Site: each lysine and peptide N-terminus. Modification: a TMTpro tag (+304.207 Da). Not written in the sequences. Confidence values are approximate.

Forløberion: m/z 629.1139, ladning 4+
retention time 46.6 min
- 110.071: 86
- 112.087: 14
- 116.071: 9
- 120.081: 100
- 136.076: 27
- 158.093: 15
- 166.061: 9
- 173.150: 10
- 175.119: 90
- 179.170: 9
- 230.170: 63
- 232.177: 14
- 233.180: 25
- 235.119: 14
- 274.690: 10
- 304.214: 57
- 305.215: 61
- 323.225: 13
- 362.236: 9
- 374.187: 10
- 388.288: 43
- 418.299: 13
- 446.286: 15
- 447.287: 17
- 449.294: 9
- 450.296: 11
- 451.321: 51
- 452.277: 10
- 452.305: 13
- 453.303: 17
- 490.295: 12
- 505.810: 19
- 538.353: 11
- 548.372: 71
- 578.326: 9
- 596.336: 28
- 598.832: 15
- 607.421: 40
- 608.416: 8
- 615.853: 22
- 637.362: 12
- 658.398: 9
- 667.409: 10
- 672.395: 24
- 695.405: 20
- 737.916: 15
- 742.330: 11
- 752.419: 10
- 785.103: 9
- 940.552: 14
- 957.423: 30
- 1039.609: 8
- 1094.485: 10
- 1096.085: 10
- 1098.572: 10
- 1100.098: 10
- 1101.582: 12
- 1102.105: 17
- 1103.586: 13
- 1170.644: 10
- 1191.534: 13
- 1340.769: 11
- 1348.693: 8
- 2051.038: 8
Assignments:
112.087 Imm-R-NH3
120.081 Imm-F
136.076 Imm-Y
158.093 y1-NH3
175.119 y1
304.214 y2^2
305.215 cleaved tag
362.236 b1
505.810 b4^2
607.421 y2
615.853 b6^2
672.395 b7^2
737.916 b8^2
752.419 y10^2
940.552 y5
1340.769 y9
First choice: GKTDYGLMVFADKR - confident
Chemical formula: C95[13C]21H188N22[15N]6O30S
Monoisotopic mass: 2512.4294 Da
Precursor mass error: -1.1 ppm
Intensity explained: 38%
Source protein: General transcription and DNA repair factor IIH helicase subunit XPD (ERCC2, P18074)
Position in protein: 670-683
Organism: Homo sapiens
Neutral mass: 2512.426 Da

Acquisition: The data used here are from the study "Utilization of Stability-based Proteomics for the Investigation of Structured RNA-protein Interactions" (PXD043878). Organism(s): Homo sapiens. Sample conditions: strain: LNCaP; material: nuclear lysate. The peptides come from proteins digested with trypsin. Mass spectrometer: Orbitrap Exploris 480. Fragmentation method: HCD.